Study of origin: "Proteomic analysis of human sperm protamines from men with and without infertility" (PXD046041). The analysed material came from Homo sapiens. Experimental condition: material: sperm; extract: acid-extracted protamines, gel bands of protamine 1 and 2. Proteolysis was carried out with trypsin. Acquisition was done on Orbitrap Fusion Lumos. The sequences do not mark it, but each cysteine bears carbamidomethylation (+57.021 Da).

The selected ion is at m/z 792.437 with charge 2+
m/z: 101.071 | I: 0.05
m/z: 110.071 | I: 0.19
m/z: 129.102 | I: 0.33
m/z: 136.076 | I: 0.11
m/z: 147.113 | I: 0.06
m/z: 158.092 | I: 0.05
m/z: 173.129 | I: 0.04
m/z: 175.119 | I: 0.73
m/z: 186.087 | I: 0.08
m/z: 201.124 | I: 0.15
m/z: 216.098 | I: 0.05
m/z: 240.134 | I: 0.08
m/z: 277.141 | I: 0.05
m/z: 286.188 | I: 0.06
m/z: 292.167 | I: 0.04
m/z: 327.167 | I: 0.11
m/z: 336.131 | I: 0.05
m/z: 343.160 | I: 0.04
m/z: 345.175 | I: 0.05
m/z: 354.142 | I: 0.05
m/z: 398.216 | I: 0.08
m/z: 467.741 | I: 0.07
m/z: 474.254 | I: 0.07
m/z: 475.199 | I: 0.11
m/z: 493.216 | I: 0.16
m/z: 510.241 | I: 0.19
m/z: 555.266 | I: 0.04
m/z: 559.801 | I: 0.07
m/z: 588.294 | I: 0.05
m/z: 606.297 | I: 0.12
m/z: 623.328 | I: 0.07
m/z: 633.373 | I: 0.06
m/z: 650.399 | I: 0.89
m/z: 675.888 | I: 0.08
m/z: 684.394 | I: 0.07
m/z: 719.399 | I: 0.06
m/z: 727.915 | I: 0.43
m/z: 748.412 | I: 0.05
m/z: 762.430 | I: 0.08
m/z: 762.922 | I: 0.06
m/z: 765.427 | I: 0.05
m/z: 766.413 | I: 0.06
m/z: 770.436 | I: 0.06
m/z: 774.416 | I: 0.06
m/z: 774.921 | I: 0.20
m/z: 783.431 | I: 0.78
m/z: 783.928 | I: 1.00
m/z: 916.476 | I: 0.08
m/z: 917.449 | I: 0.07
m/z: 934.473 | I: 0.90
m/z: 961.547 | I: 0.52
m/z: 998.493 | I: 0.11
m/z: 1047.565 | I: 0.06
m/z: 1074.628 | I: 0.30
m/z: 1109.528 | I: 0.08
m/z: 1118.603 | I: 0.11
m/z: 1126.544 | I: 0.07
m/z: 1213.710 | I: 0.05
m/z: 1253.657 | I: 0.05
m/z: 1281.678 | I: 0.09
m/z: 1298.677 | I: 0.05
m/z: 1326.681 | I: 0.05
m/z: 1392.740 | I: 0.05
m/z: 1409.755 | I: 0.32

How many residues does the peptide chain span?
It contains 13 residues.

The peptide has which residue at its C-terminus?
Arginine, written R.

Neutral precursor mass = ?
Using (m/z − 1.00728) × 2, the mass is 1582.859 Da.

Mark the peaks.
{"175.12": "y_1", "650.40": "y_5", "765.43": "y_6", "961.55": "y_8", "1074.63": "y_9", "684.39": "y_11^2+", "727.92": "y_12^2+", "354.14": "b_3", "510.24": "b_4", "623.33": "b_5", "934.47": "b_8", "467.74": "b_8^2+", "1047.57": "b_9", "1118.60": "b_10", "559.80": "b_10^2+", "1409.76": "b_12", "158.09": "y_1-NH3", "286.19": "y_2-NH3", "633.37": "y_5-NH3", "1213.71": "y_10-NH3", "675.89": "y_11-NH3^2+", "719.40": "y_12-NH3^2+", "336.13": "b_3-H2O", "493.22": "b_4-NH3", "606.30": "b_5-NH3", "917.45": "b_8-NH3", "1392.74": "b_12-NH3", "783.43": "precursor-H2O^2+", "783.93": "precursor-NH3^2+", "292.17": "int. YK", "110.07": "imm H", "136.08": "imm Y"}

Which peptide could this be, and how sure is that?
ESHRLPVDIAYKR
Match confidence: 0.99